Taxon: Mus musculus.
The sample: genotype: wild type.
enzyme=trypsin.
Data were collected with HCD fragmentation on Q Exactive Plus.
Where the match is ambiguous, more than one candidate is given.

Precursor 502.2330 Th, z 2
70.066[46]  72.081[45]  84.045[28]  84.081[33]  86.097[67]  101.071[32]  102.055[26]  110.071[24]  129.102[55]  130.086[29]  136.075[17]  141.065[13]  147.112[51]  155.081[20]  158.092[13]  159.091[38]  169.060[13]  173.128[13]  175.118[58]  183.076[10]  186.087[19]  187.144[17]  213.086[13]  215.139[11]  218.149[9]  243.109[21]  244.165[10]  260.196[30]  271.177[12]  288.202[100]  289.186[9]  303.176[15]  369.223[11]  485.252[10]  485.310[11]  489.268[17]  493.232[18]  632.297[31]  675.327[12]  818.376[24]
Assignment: QAEGEAEAAK - 90%
Mods: none; Theoretical neutral mass: 1002.4618 Da; Error: -10.3 ppm; Backbone bonds with an ion: 5 of 9; Protein match: Prohibitin-2 (Phb2, O35129); Residues: 227-236
What each peak is: {"y1-H2O": 129.102, "y1": 147.112, "Imm-K-NH3": 84.081, "a1": 101.071, "y1-NH3": 130.086, "Imm-E-H2O": 84.045, "Imm-E": 102.055, "precursor-H2O++": 493.232, "y5": 489.268, "y7": 675.327, "y3-H2O": 271.177, "b2-NH3": 183.076, "y3": 289.186, "y2": 218.149}